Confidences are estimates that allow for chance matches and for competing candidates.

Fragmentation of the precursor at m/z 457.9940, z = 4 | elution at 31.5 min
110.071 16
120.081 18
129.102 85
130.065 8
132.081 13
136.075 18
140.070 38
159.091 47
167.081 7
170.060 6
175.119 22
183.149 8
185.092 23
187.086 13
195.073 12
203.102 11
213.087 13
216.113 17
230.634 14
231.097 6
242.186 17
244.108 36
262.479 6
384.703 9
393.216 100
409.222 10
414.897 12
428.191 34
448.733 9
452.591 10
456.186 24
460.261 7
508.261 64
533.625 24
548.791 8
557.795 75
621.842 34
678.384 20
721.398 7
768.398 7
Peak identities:
m/z 175.12: y(1) +R
m/z 460.26: y(3) +RE
m/z 230.63: y(3)(2+)
m/z 393.22: y(6)(2+) +PLD
m/z 262.48: y(6)(3+)
m/z 508.26: y(8)(2+) +TE
m/z 557.80: y(9)(2+) +V
m/z 621.84: y(10)(2+) +K
m/z 414.90: y(10)(3+)
m/z 678.38: y(11)(2+) +L
m/z 452.59: y(11)(3+)
m/z 533.63: y(13)(3+) +GW
m/z 231.10: b(2) +ET
m/z 768.40: y(6)-NH3
m/z 384.70: y(6)-NH3(2+)
m/z 448.73: y(7)-H2O(2+)
m/z 548.79: y(9)-H2O(2+)
m/z 213.09: b(2)-H2O
m/z 456.19: b(4)-H2O
m/z 203.10: a(2)
m/z 216.11: internal-GW-CO
m/z 242.19: internal-LK
m/z 244.11: internal-GW
m/z 159.09: imm W
Best candidate: ETGWLKVTEPLDRER
Certainty: confident, 99%
Modified residues: none | Monoisotopic mass: 1827.9479 Da | Precursor error: -0.6 ppm | Share of listed intensity explained: 65% | Bond coverage: 8 of 14 | Protein match: Cadherin-1 (CDH1, P12830) | Observed mass: 1827.947 Da | Stretches of unproven order: E1-T2, G3-W4, T8-E9, P10-D12, R13-E14

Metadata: Material from Homo sapiens was analysed. Sample conditions: material: urine; clinical group: healthy; extract: protein fraction (ultrafiltration retentate, digested); fraction: fraction 7-9; method: LC-MS/MS, Q Exactive. The data were collected using HCD fragmentation.